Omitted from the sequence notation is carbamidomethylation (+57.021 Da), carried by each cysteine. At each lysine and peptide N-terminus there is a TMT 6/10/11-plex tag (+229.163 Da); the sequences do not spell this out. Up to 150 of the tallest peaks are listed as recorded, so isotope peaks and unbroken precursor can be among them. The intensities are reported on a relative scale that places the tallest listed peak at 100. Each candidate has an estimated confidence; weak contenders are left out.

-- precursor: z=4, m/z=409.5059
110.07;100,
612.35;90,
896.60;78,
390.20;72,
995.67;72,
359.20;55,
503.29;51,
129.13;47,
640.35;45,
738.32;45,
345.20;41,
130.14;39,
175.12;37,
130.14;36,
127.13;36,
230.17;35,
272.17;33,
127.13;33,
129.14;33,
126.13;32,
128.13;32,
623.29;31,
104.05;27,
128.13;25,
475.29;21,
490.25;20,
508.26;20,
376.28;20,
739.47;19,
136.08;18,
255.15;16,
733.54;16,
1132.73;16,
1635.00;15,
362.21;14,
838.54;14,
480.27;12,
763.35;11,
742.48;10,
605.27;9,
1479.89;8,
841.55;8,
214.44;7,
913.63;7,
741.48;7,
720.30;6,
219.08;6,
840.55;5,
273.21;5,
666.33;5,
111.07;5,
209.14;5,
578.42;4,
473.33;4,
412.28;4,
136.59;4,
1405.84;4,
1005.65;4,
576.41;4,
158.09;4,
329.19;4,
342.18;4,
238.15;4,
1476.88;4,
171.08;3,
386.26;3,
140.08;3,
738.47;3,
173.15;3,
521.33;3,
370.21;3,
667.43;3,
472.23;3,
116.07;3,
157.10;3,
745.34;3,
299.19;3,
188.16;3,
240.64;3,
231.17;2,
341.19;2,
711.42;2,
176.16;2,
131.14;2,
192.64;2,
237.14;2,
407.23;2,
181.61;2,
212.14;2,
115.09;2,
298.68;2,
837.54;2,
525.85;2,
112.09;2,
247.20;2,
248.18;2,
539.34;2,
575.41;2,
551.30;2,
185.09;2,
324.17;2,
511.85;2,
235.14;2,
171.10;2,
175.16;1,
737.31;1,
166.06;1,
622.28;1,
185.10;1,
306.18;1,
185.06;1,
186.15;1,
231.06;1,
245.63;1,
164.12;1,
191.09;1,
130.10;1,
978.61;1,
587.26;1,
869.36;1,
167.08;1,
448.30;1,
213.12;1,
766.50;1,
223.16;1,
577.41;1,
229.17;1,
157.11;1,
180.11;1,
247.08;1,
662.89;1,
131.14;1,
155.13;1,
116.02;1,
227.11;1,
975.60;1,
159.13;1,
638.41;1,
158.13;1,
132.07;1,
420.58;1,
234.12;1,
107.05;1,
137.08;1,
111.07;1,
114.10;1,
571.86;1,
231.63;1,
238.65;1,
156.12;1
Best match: CIHVYKK, probability 99%
Mods: only the fixed ones
Calculated mass: 1633.9947 Da
Error: -0.1 ppm
Share of listed intensity explained: 61%
Cleavages seen: 6 of 6
Protein: Large ribosomal subunit protein uL14m (MRPL14, Q6P1L8)
Position in protein: 57-63
Organism: Homo sapiens
Measured neutral mass: 1633.994 Da
Assignments: 110.07 immonium H, 111.07 immonium H 13C, 126.13 reporter, 127.13 reporter, 127.13 reporter, 128.13 reporter, 128.13 reporter, 129.13 reporter, 129.14 reporter, 130.14 reporter, 130.14 reporter, 131.14 reporter, 131.14 reporter, 136.08 immonium Y, 137.08 immonium Y 13C, 209.14 int(HV-CO), 230.17 tag ion, 231.17 tag ion 13C, 237.14 int(HV), 362.21 a1, 370.21 b4^2, 376.28 y1, 390.20 b1, 420.58 b6^3, 475.29 a2, 503.29 b2, 521.33 int(YK), 612.35 a3, 640.35 b3, 733.54 y2, 896.60 y3, 995.67 y4, 1132.73 y5, 1635.00 precursor

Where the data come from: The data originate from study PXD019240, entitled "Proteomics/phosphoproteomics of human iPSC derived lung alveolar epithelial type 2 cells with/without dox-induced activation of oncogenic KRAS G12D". Sample organism: Homo sapiens. Sample details: strain: iPSC line with NKX2-1 GFP and SFTPC tdTomato reporters; material: iPSC-derived alveolar epithelial type 2 cells; genotype: doxycycline-inducible KRAS G12D in AAVS1; extract: whole proteome; tmt mix: doxycycline vs vehicle. Peptides were generated by digestion with trypsin. Which instrument? Q Exactive HF-X. Fragments with a clear isotope pattern were recalculated as singly charged ions.